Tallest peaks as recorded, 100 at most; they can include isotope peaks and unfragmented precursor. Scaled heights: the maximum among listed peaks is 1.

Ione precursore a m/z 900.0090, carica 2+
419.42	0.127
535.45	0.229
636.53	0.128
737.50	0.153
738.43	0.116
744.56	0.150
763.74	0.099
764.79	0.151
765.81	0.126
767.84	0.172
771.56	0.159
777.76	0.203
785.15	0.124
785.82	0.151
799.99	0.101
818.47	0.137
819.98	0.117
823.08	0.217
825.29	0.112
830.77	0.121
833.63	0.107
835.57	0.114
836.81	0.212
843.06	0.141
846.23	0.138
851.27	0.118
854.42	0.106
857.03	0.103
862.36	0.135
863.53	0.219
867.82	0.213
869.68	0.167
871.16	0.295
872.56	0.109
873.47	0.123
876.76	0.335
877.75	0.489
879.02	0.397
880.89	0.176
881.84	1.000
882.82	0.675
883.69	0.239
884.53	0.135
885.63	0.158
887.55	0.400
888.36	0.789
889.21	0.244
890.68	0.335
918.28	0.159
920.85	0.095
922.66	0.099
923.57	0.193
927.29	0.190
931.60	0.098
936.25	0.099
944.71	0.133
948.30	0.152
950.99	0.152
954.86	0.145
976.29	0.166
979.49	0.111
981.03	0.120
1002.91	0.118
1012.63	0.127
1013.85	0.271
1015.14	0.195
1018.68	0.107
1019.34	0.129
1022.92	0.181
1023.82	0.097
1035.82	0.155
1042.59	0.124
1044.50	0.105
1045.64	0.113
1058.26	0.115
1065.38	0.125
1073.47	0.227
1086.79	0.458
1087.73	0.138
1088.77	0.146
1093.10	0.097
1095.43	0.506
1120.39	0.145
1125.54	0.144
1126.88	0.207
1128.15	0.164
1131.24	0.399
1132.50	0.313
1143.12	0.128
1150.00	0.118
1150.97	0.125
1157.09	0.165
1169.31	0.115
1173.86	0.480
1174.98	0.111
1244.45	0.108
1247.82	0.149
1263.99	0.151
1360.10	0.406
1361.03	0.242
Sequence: GVLGIWSPLVSLAGNTSK - 90%
Modifications: none | Chemical formula: C82H135N21O24 | Error: +2.5 ppm | Backbone bonds with an ion: 5 of 17 | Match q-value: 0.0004 | Observed mass: 1798.003 Da | Stretches of unproven order: G1-I5, P8-L9, S11-K18
Fragment assignments: 777.76 (y(8)); 876.76 (y(9)); 890.68 (precursor-H2O^2); 1022.92 (b(10)); 1023.82 (b(10)+i); 1086.79 (y(11)); 1087.73 (y(11)+i); 1173.86 (y(12)); 1174.98 (y(12)+i); 1360.10 (y(13)); 1361.03 (y(13)+i)

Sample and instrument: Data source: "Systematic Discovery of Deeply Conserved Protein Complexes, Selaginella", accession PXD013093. Taxon: Selaginella moellendorffii. The protease used was trypsin. Measured on Orbitrap Fusion Lumos. Fragment tolerance: 0.5 m/z.